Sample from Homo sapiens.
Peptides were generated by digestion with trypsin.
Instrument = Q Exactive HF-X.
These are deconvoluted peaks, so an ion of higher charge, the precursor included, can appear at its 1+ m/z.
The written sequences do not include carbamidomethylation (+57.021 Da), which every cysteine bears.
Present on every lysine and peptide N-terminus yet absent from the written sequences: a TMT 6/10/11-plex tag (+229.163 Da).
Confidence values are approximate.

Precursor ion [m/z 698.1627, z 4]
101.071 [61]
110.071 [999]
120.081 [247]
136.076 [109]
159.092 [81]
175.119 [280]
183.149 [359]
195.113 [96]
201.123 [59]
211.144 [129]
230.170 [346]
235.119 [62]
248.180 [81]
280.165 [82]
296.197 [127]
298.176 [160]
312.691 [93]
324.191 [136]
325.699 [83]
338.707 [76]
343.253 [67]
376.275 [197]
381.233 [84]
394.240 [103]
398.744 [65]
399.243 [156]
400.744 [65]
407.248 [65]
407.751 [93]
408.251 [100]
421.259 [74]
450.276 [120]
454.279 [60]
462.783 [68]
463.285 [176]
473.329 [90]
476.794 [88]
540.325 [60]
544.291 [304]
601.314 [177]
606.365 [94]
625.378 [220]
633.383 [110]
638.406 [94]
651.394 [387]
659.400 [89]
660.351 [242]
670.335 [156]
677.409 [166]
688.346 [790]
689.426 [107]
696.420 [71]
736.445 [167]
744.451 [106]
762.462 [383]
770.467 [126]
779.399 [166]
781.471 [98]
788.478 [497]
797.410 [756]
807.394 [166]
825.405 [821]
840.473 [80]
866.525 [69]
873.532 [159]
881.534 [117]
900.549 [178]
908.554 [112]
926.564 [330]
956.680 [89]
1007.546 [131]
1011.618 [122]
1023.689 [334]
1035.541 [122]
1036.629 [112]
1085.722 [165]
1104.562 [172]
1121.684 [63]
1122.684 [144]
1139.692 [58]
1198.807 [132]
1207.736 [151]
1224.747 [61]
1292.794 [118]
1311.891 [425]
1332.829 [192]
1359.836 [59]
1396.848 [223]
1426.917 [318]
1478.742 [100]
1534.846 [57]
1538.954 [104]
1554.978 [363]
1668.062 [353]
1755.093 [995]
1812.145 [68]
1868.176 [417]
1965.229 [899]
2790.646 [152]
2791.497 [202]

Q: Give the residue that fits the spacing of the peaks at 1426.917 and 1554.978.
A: Observed 128.061, residue mass 128.059, matched to glutamine (Q).

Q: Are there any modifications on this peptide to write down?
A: No, nothing to report.

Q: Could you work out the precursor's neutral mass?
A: Subtract 1.00728 from the m/z and multiply the result by 4: 2788.622 Da.

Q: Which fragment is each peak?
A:
175.12	y1
956.68	y6
1085.72	y7
1198.81	y8
1311.89	y9
1426.92	y10
1554.98	y11
1668.06	y12
1755.09	y13
1868.18	y14
1965.23	y15
544.29	b3
601.31	b4
688.35	b5
825.41	b6
1035.54	b8
1478.74	b12
670.34	b5-H2O
807.39	b6-H2O
1104.56	b9-H2O
660.35	a5
797.41	a6
1007.55	a8
183.15	int PL-CO
201.12	int LS
211.14	int PL
235.12	int HP
280.17	int PLS-H2O
298.18	int PLS
101.07	imm. Q
110.07	imm. H
230.17	intact tag

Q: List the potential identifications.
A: AQDGSHPLSLQDLIEKVVILR
Est. probability: 99%

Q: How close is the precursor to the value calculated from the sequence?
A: The calculated value is m/z 698.1627, and the resulting error is 0.0 ppm.

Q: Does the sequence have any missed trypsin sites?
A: Cleavage did not occur after K16; the total is 1.

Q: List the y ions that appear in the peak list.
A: y1, y6, y7, y8, y9, y10, y11, y12, y13, y14 and y15.